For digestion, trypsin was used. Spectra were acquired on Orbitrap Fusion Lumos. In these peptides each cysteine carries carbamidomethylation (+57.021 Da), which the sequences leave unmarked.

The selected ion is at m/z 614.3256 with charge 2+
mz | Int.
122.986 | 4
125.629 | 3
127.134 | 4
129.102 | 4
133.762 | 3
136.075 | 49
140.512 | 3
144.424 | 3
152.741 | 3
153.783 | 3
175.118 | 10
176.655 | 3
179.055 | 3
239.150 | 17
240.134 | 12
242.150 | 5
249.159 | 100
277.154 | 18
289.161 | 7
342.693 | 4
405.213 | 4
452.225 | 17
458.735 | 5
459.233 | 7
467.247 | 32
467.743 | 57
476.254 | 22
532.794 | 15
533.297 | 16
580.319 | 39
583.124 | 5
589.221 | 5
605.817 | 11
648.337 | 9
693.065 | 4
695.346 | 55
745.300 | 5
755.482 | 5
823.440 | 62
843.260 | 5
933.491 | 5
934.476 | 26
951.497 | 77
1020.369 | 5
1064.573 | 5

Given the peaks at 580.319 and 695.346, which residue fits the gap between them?
Taking the difference yields 115.027, in agreement with aspartate (D), residue mass 115.027.

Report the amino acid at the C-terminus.
R = arginine.

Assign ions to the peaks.
y1 +R (175.118), y2 +N (289.161), y3 +Y (452.225), y4 +K (580.319), y5 +D (695.346), y6 +K (823.440), y7 +Q (951.497), y7^2 (476.254), y8 +I (1064.573), y8^2 (532.794), b2 +YI (277.154), b3 +Q (405.213), b5 +KD (648.337), y7-H2O (933.491), y7-NH3 (934.476), y7-H2O^2 (467.247), y7-NH3^2 (467.743), a2 (249.159), precursor-NH3^2 (605.817), IQ internal (242.150), immonium Y (136.075), y8^2 isotope (533.297)

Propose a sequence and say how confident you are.
- YIQKDKYNR	99%

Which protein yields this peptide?
Peptidoglycan glycosyltransferase (Fjoh_1455, A5FJX5), residues 199 to 207.

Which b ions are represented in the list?
b2, b3 and b5.

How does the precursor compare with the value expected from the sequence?
Calc. m/z 614.3277, error -3.4 ppm.

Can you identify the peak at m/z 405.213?
That peak, m/z 405.213, is b3: the first 3 residues (YIQ), charge 1+.